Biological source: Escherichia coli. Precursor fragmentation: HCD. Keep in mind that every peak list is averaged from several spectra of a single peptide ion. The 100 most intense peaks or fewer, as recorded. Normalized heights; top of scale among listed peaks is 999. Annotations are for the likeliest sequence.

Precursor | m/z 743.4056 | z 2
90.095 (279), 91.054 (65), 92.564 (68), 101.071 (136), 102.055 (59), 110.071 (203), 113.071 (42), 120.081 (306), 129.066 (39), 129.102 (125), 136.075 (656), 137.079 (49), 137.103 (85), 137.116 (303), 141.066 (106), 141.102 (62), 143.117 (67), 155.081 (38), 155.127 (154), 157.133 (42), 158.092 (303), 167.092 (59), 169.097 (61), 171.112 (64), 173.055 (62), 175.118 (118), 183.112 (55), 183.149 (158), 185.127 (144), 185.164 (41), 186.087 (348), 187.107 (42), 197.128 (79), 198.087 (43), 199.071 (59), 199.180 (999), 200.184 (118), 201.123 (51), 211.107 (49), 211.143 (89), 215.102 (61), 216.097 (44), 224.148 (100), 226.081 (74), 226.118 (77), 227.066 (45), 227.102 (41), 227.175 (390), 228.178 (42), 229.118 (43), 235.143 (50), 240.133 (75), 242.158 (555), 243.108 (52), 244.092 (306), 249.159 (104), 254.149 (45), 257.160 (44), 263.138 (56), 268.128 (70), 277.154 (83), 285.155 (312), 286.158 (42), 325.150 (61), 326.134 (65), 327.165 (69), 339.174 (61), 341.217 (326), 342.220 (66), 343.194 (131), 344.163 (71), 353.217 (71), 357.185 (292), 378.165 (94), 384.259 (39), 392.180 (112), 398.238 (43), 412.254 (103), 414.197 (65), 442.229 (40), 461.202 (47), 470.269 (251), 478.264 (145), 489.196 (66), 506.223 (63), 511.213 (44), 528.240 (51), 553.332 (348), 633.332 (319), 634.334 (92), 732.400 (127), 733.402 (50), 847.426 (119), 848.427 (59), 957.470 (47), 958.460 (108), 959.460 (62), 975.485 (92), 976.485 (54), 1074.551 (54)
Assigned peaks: 199.18 -> a2, 136.08 -> immonium Y, 242.16 -> y2, 227.18 -> b2, 341.22 -> b3, 633.33 -> y5, 285.16 -> internal NAV, 137.12 -> y1-H2O, 357.19 -> y3, 470.27 -> y4, 155.13 -> y1, 101.07 -> immonium Q, 732.40 -> y6, 847.43 -> y7, 200.18 -> a2 M+1, 392.18 -> internal YLD, 958.46 -> y8-NH3, 412.25 -> b4, 224.15 -> y2-H2O, 378.17 -> internal DVY, 975.49 -> y8, 634.33 -> y5 M+1, 342.22 -> b3 M+1, 414.20 -> internal AVQD, 506.22 -> internal QDVY, 959.46 -> y8-NH3 M+1, 339.17 -> y3-H2O, 848.43 -> y7 M+1, 1074.55 -> y9, 976.49 -> y8 M+1, 733.40 -> y6 M+1, 137.08 -> immonium Y M+1, 957.47 -> y8-H2O, 398.24 -> internal INAV, 286.16 -> internal NAV M+1, 228.18 -> b2 M+1, 442.23 -> internal VQDV, 384.26 -> a4
Proposed sequence: LINAVQDVYLDSK[+8.0142]
Est. probability: 99%
Formula: C60[13C]6H108N14[15N]2O22
Calculated mass: 1484.7966 Da
Backbone bonds with an ion: 11 of 12
From protein: Fructose-bisphosphate aldolase class 1 (fbaB, P0A991)
Position in protein: 334-346
Order not fixed by the main ion series: none